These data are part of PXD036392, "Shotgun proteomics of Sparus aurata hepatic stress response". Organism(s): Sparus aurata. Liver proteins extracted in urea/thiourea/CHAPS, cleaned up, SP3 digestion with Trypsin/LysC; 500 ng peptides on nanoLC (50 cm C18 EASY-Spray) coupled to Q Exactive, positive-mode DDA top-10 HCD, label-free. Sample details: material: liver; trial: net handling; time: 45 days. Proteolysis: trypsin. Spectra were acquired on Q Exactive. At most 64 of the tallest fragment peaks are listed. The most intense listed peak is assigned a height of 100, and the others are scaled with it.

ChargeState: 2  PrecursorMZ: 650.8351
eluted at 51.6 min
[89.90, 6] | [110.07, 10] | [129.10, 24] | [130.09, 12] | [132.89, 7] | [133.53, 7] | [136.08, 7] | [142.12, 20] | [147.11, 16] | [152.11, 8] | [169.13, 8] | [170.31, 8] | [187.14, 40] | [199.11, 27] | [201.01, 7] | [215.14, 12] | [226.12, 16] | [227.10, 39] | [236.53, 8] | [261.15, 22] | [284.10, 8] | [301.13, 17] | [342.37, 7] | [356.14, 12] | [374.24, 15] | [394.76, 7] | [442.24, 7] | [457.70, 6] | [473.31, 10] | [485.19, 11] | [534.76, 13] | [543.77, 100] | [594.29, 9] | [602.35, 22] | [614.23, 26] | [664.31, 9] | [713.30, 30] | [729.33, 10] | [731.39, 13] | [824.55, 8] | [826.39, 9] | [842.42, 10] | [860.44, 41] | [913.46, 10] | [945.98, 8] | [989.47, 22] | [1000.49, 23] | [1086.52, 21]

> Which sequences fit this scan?
LTPEEEEVLNK
Probability correct: 99%

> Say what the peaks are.
- y9²⁺, 543.77
- y7, 860.44
- a2, 187.14
- internal-PE, 227.10
- internal-PEEEEV, 713.30
- internal-TP, 199.11
- internal-PEEEE, 614.23
- y1-H2O, 129.10
- y8, 989.47
- y5, 602.35
- y2, 261.15
- y9, 1086.52
- y1, 147.11
- y3, 374.24
- y9-H2O²⁺, 534.76
- y6, 731.39
- b2, 215.14
- internal-PEE, 356.14
- y1-NH3, 130.09
- internal-PEEE, 485.19
- y4, 473.31
- y7-H2O, 842.42
- y10²⁺, 594.29

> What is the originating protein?
40S ribosomal protein S8 (RPS8, A0A671WHK1), residues 159 to 169.

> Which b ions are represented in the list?
b2.

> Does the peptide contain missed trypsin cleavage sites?
Zero missed sites.